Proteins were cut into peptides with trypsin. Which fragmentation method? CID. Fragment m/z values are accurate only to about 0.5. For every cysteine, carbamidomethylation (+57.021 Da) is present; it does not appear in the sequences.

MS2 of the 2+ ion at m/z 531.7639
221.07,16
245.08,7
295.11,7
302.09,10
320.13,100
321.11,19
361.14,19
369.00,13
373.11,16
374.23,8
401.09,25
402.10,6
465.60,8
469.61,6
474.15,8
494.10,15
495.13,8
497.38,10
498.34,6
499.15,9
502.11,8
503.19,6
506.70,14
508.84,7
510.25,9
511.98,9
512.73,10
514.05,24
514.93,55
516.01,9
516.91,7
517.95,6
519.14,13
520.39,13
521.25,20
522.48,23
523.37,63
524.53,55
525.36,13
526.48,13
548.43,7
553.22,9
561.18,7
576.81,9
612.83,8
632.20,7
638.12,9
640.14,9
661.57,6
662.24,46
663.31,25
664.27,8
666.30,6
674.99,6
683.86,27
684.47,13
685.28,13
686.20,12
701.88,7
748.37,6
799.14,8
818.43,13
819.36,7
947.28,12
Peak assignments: 245.08 b2; 302.09 b3; 361.14 y2; 401.09 b4; 402.10 b4+i; 474.15 y3; 502.11 b5; 662.24 y5; 663.31 y5+i; 818.43 y7; 819.36 y7+i; 947.28 y8
Best match: DEGVTSLWR (confidence 0.99)
Modifications: none
Formula: C46H71N13O16
Calculated mass: 1061.5142 Da
Mass error: -0.9 ppm
Bonds covered: 7 of 8
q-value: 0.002
Measured neutral mass: 1061.513 Da